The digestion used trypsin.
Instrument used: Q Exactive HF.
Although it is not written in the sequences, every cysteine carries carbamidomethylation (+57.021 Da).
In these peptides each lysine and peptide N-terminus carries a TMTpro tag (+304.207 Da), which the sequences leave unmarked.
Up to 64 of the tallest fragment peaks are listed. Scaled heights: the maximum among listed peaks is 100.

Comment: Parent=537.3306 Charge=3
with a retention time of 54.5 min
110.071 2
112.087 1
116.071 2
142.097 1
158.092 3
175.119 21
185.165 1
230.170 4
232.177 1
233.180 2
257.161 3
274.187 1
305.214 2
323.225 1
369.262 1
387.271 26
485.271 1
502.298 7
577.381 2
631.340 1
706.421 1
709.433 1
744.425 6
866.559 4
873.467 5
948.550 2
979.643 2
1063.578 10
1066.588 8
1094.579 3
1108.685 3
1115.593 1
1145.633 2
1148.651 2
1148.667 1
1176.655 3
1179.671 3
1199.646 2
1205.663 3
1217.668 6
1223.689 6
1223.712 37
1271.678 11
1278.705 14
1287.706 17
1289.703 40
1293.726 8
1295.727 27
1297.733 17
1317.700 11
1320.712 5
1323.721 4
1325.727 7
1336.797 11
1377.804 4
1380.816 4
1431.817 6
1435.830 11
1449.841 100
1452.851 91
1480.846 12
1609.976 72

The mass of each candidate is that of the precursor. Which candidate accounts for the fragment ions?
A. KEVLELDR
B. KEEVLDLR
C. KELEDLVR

The answer is KELEDLVR, option C. Matched b and y fragment ions: 5 for A, 5 for B and 13 for C.

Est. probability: 99%
Ion assignments: Imm-R-NH3 = 112.087, y_1-NH3 = 158.092, y_1 = 175.119, y_2-NH3 = 257.161, y_2 = 274.187, cleaved tag = 305.214, b_1++ = 369.262, y_3 = 387.271, y_4-NH3 = 485.271, y_4 = 502.298, y_5 = 631.340, b_7-H2O++ = 709.433, y_6 = 744.425, b_2 = 866.559, y_7 = 873.467, b_3 = 979.643, b_4 = 1108.685, b_5 = 1223.712, b_6 = 1336.797, precursor = 1609.976